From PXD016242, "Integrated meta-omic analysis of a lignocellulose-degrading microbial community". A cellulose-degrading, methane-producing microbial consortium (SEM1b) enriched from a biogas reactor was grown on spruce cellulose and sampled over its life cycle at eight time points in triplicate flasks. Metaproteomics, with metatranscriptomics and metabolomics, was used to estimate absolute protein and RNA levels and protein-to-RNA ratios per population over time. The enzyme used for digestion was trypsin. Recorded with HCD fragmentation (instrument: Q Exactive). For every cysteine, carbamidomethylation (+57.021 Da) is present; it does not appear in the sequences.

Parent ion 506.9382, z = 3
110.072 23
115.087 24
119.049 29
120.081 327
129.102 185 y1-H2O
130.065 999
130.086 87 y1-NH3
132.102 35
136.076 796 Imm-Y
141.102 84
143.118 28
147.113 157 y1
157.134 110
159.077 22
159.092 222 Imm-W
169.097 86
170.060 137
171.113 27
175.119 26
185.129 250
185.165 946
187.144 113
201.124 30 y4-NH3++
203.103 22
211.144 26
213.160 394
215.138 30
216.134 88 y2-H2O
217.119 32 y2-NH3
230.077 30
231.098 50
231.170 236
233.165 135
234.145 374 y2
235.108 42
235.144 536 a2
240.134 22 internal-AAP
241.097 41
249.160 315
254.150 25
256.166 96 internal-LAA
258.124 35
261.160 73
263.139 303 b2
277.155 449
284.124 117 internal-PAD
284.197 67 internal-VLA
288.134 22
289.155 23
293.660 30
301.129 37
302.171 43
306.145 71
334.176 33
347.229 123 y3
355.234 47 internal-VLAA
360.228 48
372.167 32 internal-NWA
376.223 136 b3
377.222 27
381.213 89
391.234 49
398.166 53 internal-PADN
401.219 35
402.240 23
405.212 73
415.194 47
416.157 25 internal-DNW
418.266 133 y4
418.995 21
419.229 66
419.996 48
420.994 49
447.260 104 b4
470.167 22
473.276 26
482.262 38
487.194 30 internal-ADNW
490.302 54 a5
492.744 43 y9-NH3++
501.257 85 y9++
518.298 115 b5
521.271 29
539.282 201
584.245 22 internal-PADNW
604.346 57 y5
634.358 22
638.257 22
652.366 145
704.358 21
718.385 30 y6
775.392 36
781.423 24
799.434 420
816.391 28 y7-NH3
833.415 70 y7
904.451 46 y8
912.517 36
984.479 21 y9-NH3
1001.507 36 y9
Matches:
1. YVLAAPADNWAISK (firm, 99%)
Calculated mass: 1517.7878 Da | Precursor mass error: +3.2 ppm | Intensity explained: 38% | Cleavages seen: 12 of 13 | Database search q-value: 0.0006 | Species: Thermoclostridium stercorarium | Neutral mass: 1517.793 Da
Further peaks fit a co-eluting peptide: VIFLGTFSK/2 at m/z 506.30, with 213.160 (b2), 360.228 (b3), 381.213 (y3), 482.262 (y4), 539.282 (y5), 652.366 (y6), 799.434 (y7), 912.517 (y8)